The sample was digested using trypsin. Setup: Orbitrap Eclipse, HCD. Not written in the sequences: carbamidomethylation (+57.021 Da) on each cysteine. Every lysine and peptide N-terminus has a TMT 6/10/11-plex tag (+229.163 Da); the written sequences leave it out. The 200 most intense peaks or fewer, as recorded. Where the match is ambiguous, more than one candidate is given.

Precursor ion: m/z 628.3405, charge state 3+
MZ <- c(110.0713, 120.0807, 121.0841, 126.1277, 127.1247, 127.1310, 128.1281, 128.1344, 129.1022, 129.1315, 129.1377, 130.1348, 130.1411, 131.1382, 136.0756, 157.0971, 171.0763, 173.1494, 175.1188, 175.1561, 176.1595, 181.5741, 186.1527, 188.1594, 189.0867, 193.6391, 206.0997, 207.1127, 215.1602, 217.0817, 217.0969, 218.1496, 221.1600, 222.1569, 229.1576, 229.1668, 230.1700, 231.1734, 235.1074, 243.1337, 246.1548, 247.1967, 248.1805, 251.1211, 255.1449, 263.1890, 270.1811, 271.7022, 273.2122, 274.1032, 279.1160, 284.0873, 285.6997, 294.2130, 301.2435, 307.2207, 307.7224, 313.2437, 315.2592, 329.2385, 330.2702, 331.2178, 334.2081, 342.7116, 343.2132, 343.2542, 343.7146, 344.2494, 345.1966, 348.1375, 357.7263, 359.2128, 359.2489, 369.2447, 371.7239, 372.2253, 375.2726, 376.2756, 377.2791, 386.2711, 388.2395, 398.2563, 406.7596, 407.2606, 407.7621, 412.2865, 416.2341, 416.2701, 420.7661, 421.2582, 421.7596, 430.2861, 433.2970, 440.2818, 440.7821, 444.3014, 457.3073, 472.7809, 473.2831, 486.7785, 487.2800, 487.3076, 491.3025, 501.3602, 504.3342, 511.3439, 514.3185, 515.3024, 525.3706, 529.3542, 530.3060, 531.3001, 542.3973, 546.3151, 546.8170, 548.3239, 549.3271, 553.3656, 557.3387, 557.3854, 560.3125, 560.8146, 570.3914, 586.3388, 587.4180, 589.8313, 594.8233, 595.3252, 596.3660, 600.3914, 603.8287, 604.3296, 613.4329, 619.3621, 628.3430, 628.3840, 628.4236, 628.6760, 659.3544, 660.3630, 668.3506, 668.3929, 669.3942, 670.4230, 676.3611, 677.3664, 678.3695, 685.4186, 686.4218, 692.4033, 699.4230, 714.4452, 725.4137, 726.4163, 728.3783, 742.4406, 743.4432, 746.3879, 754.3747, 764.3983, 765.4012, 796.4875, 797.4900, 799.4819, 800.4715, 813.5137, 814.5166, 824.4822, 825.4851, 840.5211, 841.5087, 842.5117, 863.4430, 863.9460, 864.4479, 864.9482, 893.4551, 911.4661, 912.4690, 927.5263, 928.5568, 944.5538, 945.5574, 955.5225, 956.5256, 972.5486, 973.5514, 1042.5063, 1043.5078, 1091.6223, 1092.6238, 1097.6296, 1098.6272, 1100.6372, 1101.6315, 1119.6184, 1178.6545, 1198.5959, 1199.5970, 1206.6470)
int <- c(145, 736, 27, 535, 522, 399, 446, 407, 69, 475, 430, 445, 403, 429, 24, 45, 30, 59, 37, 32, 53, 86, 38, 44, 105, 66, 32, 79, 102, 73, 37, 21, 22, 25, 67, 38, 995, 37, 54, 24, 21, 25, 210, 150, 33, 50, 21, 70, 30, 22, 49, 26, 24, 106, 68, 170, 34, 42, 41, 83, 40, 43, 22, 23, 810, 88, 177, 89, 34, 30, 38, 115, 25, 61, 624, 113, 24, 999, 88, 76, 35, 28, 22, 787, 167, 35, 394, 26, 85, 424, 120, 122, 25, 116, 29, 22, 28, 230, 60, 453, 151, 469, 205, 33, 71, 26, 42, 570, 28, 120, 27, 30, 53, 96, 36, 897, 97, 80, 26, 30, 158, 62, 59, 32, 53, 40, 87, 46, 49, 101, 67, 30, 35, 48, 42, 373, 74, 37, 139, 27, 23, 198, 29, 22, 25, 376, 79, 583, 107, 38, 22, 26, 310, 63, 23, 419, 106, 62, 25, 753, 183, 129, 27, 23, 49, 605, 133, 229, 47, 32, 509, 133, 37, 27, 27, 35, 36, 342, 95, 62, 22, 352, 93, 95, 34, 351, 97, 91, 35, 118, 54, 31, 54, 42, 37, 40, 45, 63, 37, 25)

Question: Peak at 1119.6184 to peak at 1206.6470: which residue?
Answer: A residue mass of 87.0320, that of serine (S), matches the observed gap of 87.0286.

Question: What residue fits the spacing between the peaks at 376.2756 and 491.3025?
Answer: The gap amounts to 115.0269; the matching residue is aspartate (D) at residue mass 115.0269.

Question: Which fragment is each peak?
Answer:
120.0807 → immonium F
121.0841 → immonium F iso1
126.1277 → reporter
127.1247 → reporter
127.1310 → reporter
128.1281 → reporter
128.1344 → reporter
129.1022 → int. GV-CO
129.1315 → reporter
129.1377 → reporter
130.1348 → reporter
130.1411 → reporter
131.1382 → reporter
157.0971 → int. GV
189.0867 → int. SE-CO
193.6391 → b1^2
207.1127 → int. FS-CO
217.0817 → int. SE
217.0969 → int. FS-H2O
229.1576 → b2^2
230.1700 → cleaved tag
231.1734 → cleaved tag iso1
235.1074 → int. FS
246.1548 → y2^2
251.1211 → int. MF-CO
274.1032 → int. SEG
279.1160 → int. MF
285.6997 → b3^2
334.2081 → b4-H2O^2
343.2132 → b4^2
343.7146 → b4^2 iso1
359.2489 → y1-NH3
371.7239 → b5^2
372.2253 → b5^2 iso1
376.2756 → y1
377.2791 → y1 iso1
386.2711 → b1
421.2582 → b6^2
421.7596 → b6^2 iso1
440.2818 → b2-NH3
457.3073 → b2
486.7785 → b7^2
487.2800 → b7^2 iso1
491.3025 → y2
531.3001 → y3-NH3
542.3973 → a3
548.3239 → y3
549.3271 → y3 iso1
553.3656 → b3-NH3
560.3125 → b8^2
560.8146 → b8^2 iso1
570.3914 → b3
594.8233 → b9-H2O^2
595.3252 → b9-H2O^2 iso1
603.8287 → b9^2
604.3296 → b9^2 iso1
628.3430 → parent^3
628.6760 → parent^3 iso1
659.3544 → y4-H2O
660.3630 → y4-H2O iso1
668.3506 → b10^2
668.3929 → b4-NH3
669.3942 → b4-NH3 iso1
677.3664 → y4
678.3695 → y4 iso1
685.4186 → b4
686.4218 → b4 iso1
714.4452 → a5
725.4137 → b5-NH3
726.4163 → b5-NH3 iso1
742.4406 → b5
743.4432 → b5 iso1
746.3879 → y5-H2O
754.3747 → b12^2
764.3983 → y5
765.4012 → y5 iso1
813.5137 → a6
814.5166 → a6 iso1
824.4822 → b6-NH3
825.4851 → b6-NH3 iso1
841.5087 → b6
842.5117 → b6 iso1
893.4551 → y6-H2O
911.4661 → y6
912.4690 → y6 iso1
944.5538 → a7
945.5574 → a7 iso1
955.5225 → b7-NH3
956.5256 → b7-NH3 iso1
972.5486 → b7
973.5514 → b7 iso1
1042.5063 → y7
1043.5078 → y7 iso1
1091.6223 → a8
1092.6238 → a8 iso1
1119.6184 → b8
1178.6545 → a9
1198.5959 → y9
1199.5970 → y9 iso1
1206.6470 → b9

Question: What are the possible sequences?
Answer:
* RAIDGVMFSEGDK (almost certain, 99%)

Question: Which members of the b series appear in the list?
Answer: b1, b2, b3, b4, b5, b6, b7, b8, b9, b10 and b12.

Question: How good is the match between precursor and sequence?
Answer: m/z calculated: 628.3414. Resulting error: -1.5 ppm.

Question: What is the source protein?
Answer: Neural cell adhesion molecule 2 (Ncam2, O35136), residues 336 to 348.

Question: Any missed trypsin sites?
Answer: Yes; the enzyme missed 1, after R1.